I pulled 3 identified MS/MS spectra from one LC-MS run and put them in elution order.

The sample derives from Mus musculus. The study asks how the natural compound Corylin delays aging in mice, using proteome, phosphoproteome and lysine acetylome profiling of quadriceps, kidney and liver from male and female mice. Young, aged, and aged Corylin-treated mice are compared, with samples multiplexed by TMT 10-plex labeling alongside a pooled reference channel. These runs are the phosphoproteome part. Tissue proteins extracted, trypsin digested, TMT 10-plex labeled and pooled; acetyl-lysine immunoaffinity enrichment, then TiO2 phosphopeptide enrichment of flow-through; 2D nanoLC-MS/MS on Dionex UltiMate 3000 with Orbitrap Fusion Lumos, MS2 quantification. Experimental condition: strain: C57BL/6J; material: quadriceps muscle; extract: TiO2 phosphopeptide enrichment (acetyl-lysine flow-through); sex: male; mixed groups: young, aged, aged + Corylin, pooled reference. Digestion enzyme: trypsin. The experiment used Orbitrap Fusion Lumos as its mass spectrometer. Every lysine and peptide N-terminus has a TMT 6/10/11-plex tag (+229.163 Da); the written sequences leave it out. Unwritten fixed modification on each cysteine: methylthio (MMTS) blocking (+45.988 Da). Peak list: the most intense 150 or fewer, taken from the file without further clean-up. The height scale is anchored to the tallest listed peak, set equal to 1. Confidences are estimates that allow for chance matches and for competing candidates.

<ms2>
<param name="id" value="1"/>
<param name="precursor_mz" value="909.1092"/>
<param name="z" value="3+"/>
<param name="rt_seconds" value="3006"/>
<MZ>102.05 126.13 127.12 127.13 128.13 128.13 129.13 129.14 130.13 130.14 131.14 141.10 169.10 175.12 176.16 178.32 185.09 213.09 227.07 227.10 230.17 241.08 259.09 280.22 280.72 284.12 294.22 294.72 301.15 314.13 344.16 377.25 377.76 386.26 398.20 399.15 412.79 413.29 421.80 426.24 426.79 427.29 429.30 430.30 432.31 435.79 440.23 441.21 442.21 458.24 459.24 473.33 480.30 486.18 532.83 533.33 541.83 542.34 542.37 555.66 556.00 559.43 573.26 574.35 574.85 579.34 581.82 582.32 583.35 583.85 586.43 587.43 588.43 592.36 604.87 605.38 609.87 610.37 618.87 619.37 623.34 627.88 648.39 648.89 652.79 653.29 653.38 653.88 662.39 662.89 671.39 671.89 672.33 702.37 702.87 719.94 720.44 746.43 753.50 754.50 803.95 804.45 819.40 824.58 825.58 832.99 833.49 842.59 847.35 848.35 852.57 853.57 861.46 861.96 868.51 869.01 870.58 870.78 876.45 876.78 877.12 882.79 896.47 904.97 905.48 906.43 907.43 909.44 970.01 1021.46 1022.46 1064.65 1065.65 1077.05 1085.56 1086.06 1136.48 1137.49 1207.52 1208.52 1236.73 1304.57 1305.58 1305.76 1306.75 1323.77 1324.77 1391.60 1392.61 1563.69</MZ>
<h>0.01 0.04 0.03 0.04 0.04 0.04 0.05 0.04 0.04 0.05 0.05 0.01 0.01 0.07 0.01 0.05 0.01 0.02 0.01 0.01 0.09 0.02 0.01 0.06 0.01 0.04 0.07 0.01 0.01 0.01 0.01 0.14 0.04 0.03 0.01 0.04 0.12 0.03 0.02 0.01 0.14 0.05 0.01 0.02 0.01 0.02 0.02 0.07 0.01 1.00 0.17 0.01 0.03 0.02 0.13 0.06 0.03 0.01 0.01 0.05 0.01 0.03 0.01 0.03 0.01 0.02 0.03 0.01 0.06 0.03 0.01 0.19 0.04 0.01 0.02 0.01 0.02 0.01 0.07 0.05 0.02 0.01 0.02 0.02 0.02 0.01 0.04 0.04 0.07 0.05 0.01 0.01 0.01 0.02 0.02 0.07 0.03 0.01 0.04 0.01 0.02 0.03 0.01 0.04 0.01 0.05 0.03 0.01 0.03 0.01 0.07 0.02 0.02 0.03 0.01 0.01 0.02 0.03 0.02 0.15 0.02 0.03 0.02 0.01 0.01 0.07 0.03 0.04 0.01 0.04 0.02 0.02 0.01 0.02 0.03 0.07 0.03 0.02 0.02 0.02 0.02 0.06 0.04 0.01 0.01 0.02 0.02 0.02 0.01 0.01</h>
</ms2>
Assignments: 175.12 is y1 +R, 458.24 is y4 +PGE, 573.26 is y5 +D, 672.33 is y6 +V, 819.40 is y7 +F, 906.43 is y8 +S, 1021.46 is y9 +D, 1136.48 is y10 +D, 1207.52 is y11 +A, 1304.57 is y12 +P, 652.79 is y12^2, 1391.60 is y13 +S, 1563.69 is y15 +TA, 587.43 is b1 +K, 294.22 is b1^2, 426.24 is b3^2 +PS[Phospho], 581.82 is b6^2 +VPD, 344.16 is y3-NH3, 440.23 is y4-H2O, 441.21 is y4-NH3, 753.50 is b3-H3PO4, 377.25 is b3-H3PO4^2, 852.57 is b4-H3PO4, 426.79 is b4-H3PO4^2, 1064.65 is b6-H3PO4, 532.83 is b6-H3PO4^2, 583.35 is b7-H3PO4^2, 623.34 is b7-H2O^2, 1236.73 is b8-H3PO4, 618.87 is b8-H3PO4^2, 1323.77 is b9-H3PO4, 662.39 is b9-H3PO4^2, 702.37 is b9-H2O^2, 746.43 is b11-H3PO4^2, 803.95 is b12-H3PO4^2, 861.46 is b13-H3PO4^2, 904.97 is b14-H3PO4^2, 1085.56 is b17-H3PO4^2, 559.43 is a1, 876.45 is parent-H3PO4^3, 141.10 is internal PA-CO, 169.10 is internal PA, 185.09 is internal SP, 213.09 is internal PD, 284.12 is internal PAD, 314.13 is internal PDT, 399.15 is internal PADD, 486.18 is internal PADDS, 102.05 is Imm-E, 230.17 is cleaved tag, 126.13 is reporter, 127.12 is reporter, 127.13 is reporter, 128.13 is reporter, 128.13 is reporter, 129.13 is reporter, 129.14 is reporter, 130.13 is reporter, 130.14 is reporter, 131.14 is reporter, 294.72 is b1^2 isotope, 377.76 is b3-H3PO4^2 isotope, 427.29 is b4-H3PO4^2 isotope, 442.21 is y4-NH3 isotope, 459.24 is y4 isotope, 533.33 is b6-H3PO4^2 isotope, 582.32 is b6^2 isotope, 583.85 is b7-H3PO4^2 isotope, 588.43 is b1 isotope, 619.37 is b8-H3PO4^2 isotope, 653.29 is y12^2 isotope, 662.89 is b9-H3PO4^2 isotope, 702.87 is b9-H2O^2 isotope, 754.50 is b3-H3PO4 isotope, 804.45 is b12-H3PO4^2 isotope, 853.57 is b4-H3PO4 isotope, 861.96 is b13-H3PO4^2 isotope, 905.48 is b14-H3PO4^2 isotope, 907.43 is y8 isotope, 1022.46 is y9 isotope, 1065.65 is b6-H3PO4 isotope, 1086.06 is b17-H3PO4^2 isotope, 1137.49 is y10 isotope, 1208.52 is y11 isotope, 1305.58 is y12 isotope, 1324.77 is b9-H3PO4 isotope, 1392.61 is y13 isotope
Candidate: KPS[Phospho]VPDTASPADDSFVDPGER (0.98)
Theoretical neutral mass: 2724.3050 Da; Error: +0.3 ppm

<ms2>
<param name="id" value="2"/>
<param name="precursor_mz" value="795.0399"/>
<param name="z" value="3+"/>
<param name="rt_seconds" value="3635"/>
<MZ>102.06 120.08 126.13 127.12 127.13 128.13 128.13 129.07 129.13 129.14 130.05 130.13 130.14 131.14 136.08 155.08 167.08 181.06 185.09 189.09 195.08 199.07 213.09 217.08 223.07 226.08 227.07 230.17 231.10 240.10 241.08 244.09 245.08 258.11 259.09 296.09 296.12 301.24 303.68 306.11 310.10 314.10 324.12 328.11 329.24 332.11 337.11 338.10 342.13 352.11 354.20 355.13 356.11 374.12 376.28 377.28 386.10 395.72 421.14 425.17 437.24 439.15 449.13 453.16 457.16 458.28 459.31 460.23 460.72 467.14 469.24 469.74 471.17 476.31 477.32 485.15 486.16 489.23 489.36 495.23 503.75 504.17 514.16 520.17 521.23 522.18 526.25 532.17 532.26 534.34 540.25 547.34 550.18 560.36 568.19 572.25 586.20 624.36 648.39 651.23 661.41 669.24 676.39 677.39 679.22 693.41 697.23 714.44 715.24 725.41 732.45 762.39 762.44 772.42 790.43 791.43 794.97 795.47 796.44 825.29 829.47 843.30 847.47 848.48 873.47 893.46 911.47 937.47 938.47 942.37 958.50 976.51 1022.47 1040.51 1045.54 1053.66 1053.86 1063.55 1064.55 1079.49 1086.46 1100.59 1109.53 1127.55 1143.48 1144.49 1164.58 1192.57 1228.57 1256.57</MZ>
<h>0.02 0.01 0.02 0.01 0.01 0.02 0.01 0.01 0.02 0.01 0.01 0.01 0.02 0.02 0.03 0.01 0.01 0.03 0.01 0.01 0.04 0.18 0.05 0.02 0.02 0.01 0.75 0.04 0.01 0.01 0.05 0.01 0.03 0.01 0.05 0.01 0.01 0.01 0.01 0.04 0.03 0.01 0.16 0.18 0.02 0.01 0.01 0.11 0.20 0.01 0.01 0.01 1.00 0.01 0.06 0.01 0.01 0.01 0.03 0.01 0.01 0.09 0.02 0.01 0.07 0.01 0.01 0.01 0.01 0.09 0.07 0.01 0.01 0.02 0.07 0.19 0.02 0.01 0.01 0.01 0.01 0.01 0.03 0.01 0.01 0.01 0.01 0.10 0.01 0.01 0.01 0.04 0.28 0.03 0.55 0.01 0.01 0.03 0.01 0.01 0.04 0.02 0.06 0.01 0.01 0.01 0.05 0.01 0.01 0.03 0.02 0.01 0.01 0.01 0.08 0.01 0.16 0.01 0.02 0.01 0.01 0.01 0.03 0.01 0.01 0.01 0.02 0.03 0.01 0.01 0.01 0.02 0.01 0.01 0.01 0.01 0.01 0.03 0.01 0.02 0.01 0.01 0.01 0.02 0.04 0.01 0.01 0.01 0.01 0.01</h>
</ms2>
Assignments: 376.28 is y1 +K, 477.32 is y2 +T, 624.36 is y3 +M[Oxidation], 725.41 is y4 +T, 911.47 is y6 +DA, 1040.51 is y7 +E, 1127.55 is y8 +S, 329.24 is b1 +V, 476.31 is b2 +F, 547.34 is b3 +A, 676.39 is b4 +E, 790.43 is b5 +N, 937.47 is b6 +M[Oxidation], 1086.46 is b7 +C, 1143.48 is b8 +G, 1256.57 is b9 +L, 459.31 is y2-H2O, 560.36 is y3-CH4SO, 303.68 is y3-H2O^2, 661.41 is y4-CH4SO, 354.20 is y4-H2O^2, 732.45 is y5-CH4SO, 847.47 is y6-CH4SO, 893.46 is y6-H2O, 976.51 is y7-CH4SO, 1063.55 is y8-CH4SO, 1109.53 is y8-H2O, 772.42 is b5-H2O, 873.47 is b6-CH4SO, 1022.47 is b7-CH4SO, 1079.49 is b8-CH4SO, 1192.57 is b9-CH4SO, 301.24 is a1, 648.39 is a4, 762.44 is a5, 1228.57 is a9, 102.06 is Imm-E, 120.08 is Imm-F, 230.17 is cleaved tag, 126.13 is reporter, 127.12 is reporter, 127.13 is reporter, 128.13 is reporter, 128.13 is reporter, 129.13 is reporter, 129.14 is reporter, 130.13 is reporter, 130.14 is reporter, 131.14 is reporter, 377.28 is y1 isotope, 677.39 is b4 isotope, 791.43 is b5 isotope, 848.48 is y6-CH4SO isotope, 938.47 is b6 isotope, 1064.55 is y8-CH4SO isotope, 1144.49 is b8 isotope
Candidate: VFAENM[Oxidation]CGLSEDATM[Oxidation]TK (0.90)
Theoretical neutral mass: 2382.0981 Da; Error: -0.1 ppm

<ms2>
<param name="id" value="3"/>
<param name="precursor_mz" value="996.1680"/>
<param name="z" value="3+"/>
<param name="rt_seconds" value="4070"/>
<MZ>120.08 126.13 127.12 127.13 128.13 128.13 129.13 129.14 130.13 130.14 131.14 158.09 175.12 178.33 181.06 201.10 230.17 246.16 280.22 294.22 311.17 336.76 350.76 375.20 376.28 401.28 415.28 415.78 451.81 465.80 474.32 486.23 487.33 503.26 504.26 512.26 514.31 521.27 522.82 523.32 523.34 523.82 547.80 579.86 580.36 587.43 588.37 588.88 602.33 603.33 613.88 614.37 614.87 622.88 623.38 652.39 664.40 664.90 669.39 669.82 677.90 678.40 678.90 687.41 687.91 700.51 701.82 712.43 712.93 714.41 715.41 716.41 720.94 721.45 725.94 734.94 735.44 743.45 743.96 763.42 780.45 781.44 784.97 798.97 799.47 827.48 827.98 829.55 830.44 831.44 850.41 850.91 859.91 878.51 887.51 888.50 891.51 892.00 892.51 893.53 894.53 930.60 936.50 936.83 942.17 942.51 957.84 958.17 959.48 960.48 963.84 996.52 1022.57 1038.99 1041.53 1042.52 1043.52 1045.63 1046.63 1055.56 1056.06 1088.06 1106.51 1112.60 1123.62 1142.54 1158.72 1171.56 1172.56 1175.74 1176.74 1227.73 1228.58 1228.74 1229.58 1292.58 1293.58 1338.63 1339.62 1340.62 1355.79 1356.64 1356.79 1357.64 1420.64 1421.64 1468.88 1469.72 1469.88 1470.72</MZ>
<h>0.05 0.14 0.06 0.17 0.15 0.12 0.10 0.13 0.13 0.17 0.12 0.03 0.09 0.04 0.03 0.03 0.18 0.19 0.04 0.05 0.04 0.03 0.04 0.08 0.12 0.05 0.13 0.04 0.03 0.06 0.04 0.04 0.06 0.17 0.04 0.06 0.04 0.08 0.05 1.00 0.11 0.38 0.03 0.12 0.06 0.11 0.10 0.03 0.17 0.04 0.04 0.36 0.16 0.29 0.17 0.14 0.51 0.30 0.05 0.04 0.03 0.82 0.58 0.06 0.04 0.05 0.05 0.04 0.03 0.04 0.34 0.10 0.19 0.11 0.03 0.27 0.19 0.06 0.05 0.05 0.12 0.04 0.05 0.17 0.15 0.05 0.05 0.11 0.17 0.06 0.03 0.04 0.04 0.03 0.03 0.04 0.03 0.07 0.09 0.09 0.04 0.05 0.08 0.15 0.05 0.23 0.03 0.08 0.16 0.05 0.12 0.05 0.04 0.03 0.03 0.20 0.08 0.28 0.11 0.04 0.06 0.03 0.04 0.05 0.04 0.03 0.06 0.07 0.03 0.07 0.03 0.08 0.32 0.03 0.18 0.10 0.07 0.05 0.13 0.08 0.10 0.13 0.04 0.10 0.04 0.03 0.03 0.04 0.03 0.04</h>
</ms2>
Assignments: 175.12 is y1 +R, 246.16 is y2 +A, 375.20 is y3 +E, 503.26 is y4 +Q, 602.33 is y5 +V, 715.41 is y6 +I, 830.44 is y7 +D, 959.48 is y8 +E, 1106.51 is y9 +M[Oxidation], 1292.58 is y11 +GE, 1420.64 is y12 +Q, 587.43 is b1 +K, 294.22 is b1^2, 700.51 is b2 +L, 350.76 is b2^2, 829.55 is b3 +E, 415.28 is b3^2, 930.60 is b4 +T, 465.80 is b4^2, 1045.63 is b5 +D, 523.32 is b5^2, 1158.72 is b6 +I, 579.86 is b6^2, 158.09 is y1-NH3, 486.23 is y4-NH3, 1042.52 is y9-CH4SO, 1171.56 is y10-CH4SO, 1228.58 is y11-CH4SO, 1356.64 is y12-CH4SO, 701.82 is y12-H2O^2, 1469.72 is y13-CH4SO, 514.31 is b5-H2O^2, 1227.73 is b7-H3PO4, 614.37 is b7-H3PO4^2, 1355.79 is b8-H3PO4, 678.40 is b8-H3PO4^2, 1468.88 is b9-H3PO4, 734.94 is b9-H3PO4^2, 798.97 is b10-H3PO4^2, 827.48 is b11-H3PO4^2, 892.00 is b12-H3PO4^2, 230.17 is cleaved tag, 126.13 is reporter, 127.12 is reporter, 127.13 is reporter, 128.13 is reporter, 128.13 is reporter, 129.13 is reporter, 129.14 is reporter, 130.13 is reporter, 130.14 is reporter, 131.14 is reporter, 415.78 is b3^2 isotope, 504.26 is y4 isotope, 523.82 is b5^2 isotope, 580.36 is b6^2 isotope, 603.33 is y5 isotope, 614.87 is b7-H3PO4^2 isotope, 678.90 is b8-H3PO4^2 isotope, 716.41 is y6 isotope, 735.44 is b9-H3PO4^2 isotope, 799.47 is b10-H3PO4^2 isotope, 827.98 is b11-H3PO4^2 isotope, 831.44 is y7 isotope, 892.51 is b12-H3PO4^2 isotope, 960.48 is y8 isotope, 1043.52 is y9-CH4SO isotope, 1046.63 is b5 isotope, 1172.56 is y10-CH4SO isotope, 1228.74 is b7-H3PO4 isotope, 1229.58 is y11-CH4SO isotope, 1293.58 is y11 isotope, 1356.79 is b8-H3PO4 isotope, 1357.64 is y12-CH4SO isotope, 1421.64 is y12 isotope, 1469.88 is b9-H3PO4 isotope, 1470.72 is y13-CH4SO isotope
Candidate: KLETDIS[Phospho]QIQGEM[Oxidation]EDIVQEAR (0.99)
Theoretical neutral mass: 2985.4772 Da; Error: +1.7 ppm